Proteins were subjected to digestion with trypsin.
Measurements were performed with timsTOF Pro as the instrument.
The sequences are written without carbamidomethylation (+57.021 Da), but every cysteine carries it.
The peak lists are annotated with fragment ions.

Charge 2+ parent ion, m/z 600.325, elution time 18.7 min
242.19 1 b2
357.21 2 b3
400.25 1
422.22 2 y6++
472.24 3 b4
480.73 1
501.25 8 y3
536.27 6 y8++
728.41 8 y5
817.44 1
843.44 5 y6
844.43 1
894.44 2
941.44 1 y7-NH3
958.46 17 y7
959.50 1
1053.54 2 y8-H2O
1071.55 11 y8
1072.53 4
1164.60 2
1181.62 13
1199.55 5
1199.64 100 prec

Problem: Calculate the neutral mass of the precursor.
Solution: The m/z less the proton mass (1.00728), all multiplied by 2, is 1198.635 Da.

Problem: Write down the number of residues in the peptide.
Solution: The peptide has 9 residues.

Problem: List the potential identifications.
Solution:
#1 KLDDKVYYR - firm, 99%

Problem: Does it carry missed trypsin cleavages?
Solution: missed=2; after K1 and K5.

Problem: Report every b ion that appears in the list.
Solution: b2, b3 and b4.

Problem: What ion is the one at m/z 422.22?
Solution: Assignment for m/z 422.22: y6++, i.e. the last 6 residues (DKVYYR), charge 2+.